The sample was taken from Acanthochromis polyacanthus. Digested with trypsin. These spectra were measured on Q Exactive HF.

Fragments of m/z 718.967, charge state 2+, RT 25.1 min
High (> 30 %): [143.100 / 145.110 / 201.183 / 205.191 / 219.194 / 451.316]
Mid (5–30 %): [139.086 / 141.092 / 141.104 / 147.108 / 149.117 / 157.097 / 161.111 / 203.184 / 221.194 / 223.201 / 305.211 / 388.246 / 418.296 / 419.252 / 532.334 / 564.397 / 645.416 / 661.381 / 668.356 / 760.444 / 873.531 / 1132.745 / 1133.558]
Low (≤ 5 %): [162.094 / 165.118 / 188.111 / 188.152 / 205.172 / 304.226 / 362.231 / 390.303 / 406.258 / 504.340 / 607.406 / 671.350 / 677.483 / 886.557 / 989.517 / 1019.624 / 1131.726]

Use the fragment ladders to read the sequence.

The precursor sits at m/z 718.967 with charge 2+, so the neutral mass is 1435.919 Da.

From the C-terminus, the y series, with water plus one proton (19.018) as its origin:
y1 451.316: +432.298 = K(+304.21)
y2 564.397: +113.081 = L/I
y3 677.483: +113.086 = L/I
y ion 1019.624: +342.141 = an unread stretch
MH+ minus the last y ion: 417.30 = L/I with the terminal +304.21

b series, read from the N-terminus, starting from a proton (1.007):
b1 418.296: +417.289 = L/I with the terminal +304.21
b2 532.334: +114.038 = N
b3 661.381: +129.047 = E
b4 760.444: +99.063 = V
b5 873.531: +113.087 = L/I
Step from the final b ion to the whole peptide (MH+ - H2O): 545.39 = a gap, perhaps K(+304.21) + L/I

Calculated mass 1435.922 Da; matched peptide (itraq8)-LNEVIIK(itraq8). The ladders do not distinguish L from I.

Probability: 0.99
Peak assignments:
451.316 y1
418.296 b1
305.211 intact tag
532.334 b2
873.531 b5
760.444 b4
661.381 b3
564.397 y2
504.340 a2
677.483 y3
390.303 a1
1019.624 y6